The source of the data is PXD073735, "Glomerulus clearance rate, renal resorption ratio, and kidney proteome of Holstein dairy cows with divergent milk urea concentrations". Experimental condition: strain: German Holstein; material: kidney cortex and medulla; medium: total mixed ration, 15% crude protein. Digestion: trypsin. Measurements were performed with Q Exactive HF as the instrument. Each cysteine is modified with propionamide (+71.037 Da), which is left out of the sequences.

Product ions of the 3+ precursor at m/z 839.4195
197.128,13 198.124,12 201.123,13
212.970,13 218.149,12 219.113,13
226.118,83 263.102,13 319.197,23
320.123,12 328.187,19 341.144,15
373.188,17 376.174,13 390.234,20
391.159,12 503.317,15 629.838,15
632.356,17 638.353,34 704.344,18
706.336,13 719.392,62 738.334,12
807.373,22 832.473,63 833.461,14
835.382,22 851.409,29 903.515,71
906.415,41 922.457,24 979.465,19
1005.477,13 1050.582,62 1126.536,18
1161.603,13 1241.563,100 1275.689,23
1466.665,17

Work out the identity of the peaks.
218.149: y2+ +AK | 319.197: y3+ +T | 390.234: y4+ +A | 503.317: y5+ +I | 632.356: y6+ +E | 719.392: y7+ +S | 832.473: y8+ +L | 903.515: y9+ +A | 1050.582: y10+ +F | 1275.689: y12+ +PQ | 638.353: y12++ | 704.344: b6+ | 851.409: b7+ +F | 979.465: b9+ +AG | 1126.536: b10+ +F | 1241.563: b11+ +D | 1466.665: b13+ +PQ | 201.123: y2-NH3+ | 1161.603: y11-NH3+ | 629.838: y12-NH3++ | 198.124: int PQ-CO | 219.113: int FA | 226.118: int PQ | 263.102: int FD | 320.123: int GFD | 341.144: int DPQ | 373.188: int PQF | 391.159: int AGFD

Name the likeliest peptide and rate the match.
1) LPMFSQFAGFDPQFALSEIATAK (prob. 99%)

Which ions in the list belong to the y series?
y2, y3, y4, y5, y6, y7, y8, y9, y10 and y12.

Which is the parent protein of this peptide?
Similar to MHC class II DQA2 (BoLA-DQA2) (Q85ZX3), residues 66 to 88 (other genes whose proteins hold it: 1).